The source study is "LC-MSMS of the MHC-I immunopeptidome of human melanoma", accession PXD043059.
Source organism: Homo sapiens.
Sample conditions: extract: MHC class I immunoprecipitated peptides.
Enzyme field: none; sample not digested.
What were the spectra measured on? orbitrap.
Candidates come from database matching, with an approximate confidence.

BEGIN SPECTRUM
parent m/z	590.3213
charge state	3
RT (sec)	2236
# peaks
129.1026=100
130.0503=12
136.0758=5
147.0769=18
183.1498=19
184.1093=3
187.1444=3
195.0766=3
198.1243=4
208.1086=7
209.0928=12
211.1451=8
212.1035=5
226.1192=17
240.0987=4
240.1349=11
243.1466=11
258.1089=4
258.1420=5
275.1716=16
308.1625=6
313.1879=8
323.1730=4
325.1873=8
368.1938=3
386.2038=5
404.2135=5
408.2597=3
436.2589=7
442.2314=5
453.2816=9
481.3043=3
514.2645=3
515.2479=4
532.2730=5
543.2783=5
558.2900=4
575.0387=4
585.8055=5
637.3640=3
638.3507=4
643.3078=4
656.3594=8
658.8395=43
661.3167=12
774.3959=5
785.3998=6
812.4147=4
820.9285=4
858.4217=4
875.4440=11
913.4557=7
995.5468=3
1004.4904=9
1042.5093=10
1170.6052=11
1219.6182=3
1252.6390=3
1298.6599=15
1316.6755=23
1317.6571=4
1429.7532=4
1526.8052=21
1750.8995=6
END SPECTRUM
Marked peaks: 147.0769: y_1 +Q, 275.1716: y_2 +K, 404.2135: y_3 +E, 532.2730: y_4 +Q, 661.3167: y_5 +E, 774.3959: y_6 +I, 875.4440: y_7 +T, 1004.4904: y_8 +E, 1219.6182: y_10 +SK, 1316.6755: y_11 +P, 658.8395: y_11^2, 1429.7532: y_12 +L, 1526.8052: y_13 +P, 820.9285: y_14^2 +N, 243.1466: b_2 +KN, 453.2816: b_4 +PL, 637.3640: b_6 +PS, 995.5468: b_9 +KET, 130.0503: y_1-NH3, 258.1420: y_2-NH3, 386.2038: y_3-H2O, 514.2645: y_4-H2O, 515.2479: y_4-NH3, 643.3078: y_5-H2O, 858.4217: y_7-NH3, 1298.6599: y_11-H2O, 812.4147: y_14-NH3^2, 226.1192: b_2-NH3, 323.1730: b_3-NH3, 436.2589: b_4-NH3, 183.1498: internal PL-CO, 184.1093: internal NP-CO, 211.1451: internal PL, 212.1035: internal NP, 240.0987: internal EQ-H2O, 258.1089: internal EQ, 313.1879: internal PSK, 325.1873: internal NPL, 442.2314: internal PSKE, 543.2783: internal PSKET, 656.3594: internal PSKETI
Suggested sequence: KNPLPSKETIEQEKQ
Probability: 99%
Elemental formula: C76H129N21O27 | Calculated monoisotopic mass: 1767.9367 Da | Error: +3.0 ppm | Intensity explained: 62% | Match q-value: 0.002 | Source protein: Thymosin beta-4 (TMSB4X, P62328) | Precursor neutral mass: 1767.942 Da